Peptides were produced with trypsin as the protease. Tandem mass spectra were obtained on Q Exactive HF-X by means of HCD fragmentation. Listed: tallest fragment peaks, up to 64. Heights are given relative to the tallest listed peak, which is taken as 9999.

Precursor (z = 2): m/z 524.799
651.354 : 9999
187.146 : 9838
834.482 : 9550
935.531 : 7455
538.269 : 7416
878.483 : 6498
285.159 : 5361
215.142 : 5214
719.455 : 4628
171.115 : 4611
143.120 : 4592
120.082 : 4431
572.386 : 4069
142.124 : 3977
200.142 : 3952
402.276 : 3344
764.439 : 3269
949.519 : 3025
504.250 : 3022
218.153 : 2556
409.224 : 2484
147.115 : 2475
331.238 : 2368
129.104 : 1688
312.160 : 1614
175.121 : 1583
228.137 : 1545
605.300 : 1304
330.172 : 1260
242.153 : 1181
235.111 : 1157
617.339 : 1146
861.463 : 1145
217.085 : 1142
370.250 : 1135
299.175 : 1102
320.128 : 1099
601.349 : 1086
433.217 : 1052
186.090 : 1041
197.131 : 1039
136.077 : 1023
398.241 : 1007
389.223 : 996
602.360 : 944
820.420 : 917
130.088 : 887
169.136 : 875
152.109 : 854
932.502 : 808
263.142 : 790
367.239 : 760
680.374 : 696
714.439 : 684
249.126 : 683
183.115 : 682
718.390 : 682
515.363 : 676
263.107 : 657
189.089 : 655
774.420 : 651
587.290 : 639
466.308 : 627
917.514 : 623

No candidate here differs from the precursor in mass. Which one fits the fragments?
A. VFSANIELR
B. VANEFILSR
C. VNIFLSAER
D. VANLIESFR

Answer: D
How many b and y ions match? 2 for A, 6 for B, 2 for C and 10 for D.

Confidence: 0.99
Ion assignments: 175.12 = y1; 409.22 = y3; 538.27 = y4; 651.35 = y5; 764.44 = y6; 878.48 = y7; 949.52 = y8; 171.12 = b2; 285.16 = b3; 398.24 = b4; 861.46 = y7-NH3; 932.50 = y8-NH3; 143.12 = a2; 370.25 = a4; 299.18 = ANL internal; 120.08 = immonium F
Another precursor seems to contribute: ITDFGIAIAK/2 at m/z 524.81, with 147.12 = y1; 215.14 = b2; 218.15 = y2; 330.17 = b3; 331.24 = y3; 402.28 = y4; 515.36 = y5; 572.39 = y6; 718.39 = b7; 719.46 = y7; 834.48 = y8; 935.53 = y9